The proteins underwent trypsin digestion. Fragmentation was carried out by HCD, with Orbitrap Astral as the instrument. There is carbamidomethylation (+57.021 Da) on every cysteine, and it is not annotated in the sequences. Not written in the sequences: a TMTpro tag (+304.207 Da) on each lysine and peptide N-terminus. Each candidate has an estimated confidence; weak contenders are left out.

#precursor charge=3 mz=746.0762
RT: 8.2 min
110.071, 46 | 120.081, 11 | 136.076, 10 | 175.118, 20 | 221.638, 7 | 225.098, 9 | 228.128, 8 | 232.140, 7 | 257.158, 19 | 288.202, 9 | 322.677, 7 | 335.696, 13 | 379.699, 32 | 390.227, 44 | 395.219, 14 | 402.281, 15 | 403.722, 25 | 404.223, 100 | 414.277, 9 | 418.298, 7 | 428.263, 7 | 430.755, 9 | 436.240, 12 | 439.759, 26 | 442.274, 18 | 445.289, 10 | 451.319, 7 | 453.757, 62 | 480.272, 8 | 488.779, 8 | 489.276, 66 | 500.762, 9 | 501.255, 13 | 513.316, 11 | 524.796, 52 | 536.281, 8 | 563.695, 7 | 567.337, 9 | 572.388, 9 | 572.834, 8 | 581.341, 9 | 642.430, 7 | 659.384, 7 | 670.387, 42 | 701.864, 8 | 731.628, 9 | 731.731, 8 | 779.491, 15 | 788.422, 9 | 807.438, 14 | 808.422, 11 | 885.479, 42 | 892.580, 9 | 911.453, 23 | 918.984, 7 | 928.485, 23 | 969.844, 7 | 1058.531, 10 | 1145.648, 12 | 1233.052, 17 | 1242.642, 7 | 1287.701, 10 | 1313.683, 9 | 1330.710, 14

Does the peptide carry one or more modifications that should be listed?
Yes, as follows: citrullination on R15.

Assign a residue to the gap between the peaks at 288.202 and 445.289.
That is a gap of 157.087, so it matches arginine (R) with citrullination (residue mass 157.085).

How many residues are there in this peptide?
A total of 17 residues.

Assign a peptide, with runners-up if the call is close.
HLDHVAALFPGDVDR[+0.9840]LR
Chance of being right: 90%
Other possibilities: none

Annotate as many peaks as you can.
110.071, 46 imm. H | 120.081, 11 imm. F | 136.076, 10 ? | 175.118, 20 y1 | 221.638, 7 b1++ | 225.098, 9 ? | 228.128, 8 ? | 232.140, 7 ? | 257.158, 19 ? | 288.202, 9 y2 | 322.677, 7 ? | 335.696, 13 b3++ | 379.699, 32 ? | 390.227, 44 ? | 395.219, 14 b4-H2O++ | 402.281, 15 ? | 403.722, 25 ? | 404.223, 100 b4++ | 414.277, 9 a1 | 418.298, 7 ? | 428.263, 7 y3-NH3 | 430.755, 9 ? | 436.240, 12 ? | 439.759, 26 ? | 442.274, 18 b1 | 445.289, 10 y3 | 451.319, 7 ? | 453.757, 62 b5++ | 480.272, 8 b6-H2O++ | 488.779, 8 ? | 489.276, 66 b6++ | 500.762, 9 ? | 501.255, 13 ? | 513.316, 11 ? | 524.796, 52 b7++ | 536.281, 8 ? | 563.695, 7 ? | 567.337, 9 ? | 572.388, 9 ? | 572.834, 8 ? | 581.341, 9 b8++ | 642.430, 7 ? | 659.384, 7 y5 | 670.387, 42 b3 | 701.864, 8 ? | 731.628, 9 ? | 731.731, 8 ? | 779.491, 15 ? | 788.422, 9 ? | 807.438, 14 b4 | 808.422, 11 ? | 885.479, 42 ? | 892.580, 9 ? | 911.453, 23 y8-NH3 | 918.984, 7 ? | 928.485, 23 y8 | 969.844, 7 ? | 1058.531, 10 y9-NH3 | 1145.648, 12 ? | 1233.052, 17 ? | 1242.642, 7 y11-NH3 | 1287.701, 10 ? | 1313.683, 9 y12-NH3 | 1330.710, 14 y12

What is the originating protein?
Glycogen phosphorylase, brain form (PYGB, P11216), residues 411 to 427.

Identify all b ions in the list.
b1, b3, b4, b5, b6, b7 and b8.

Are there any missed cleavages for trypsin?
The peptide contains none.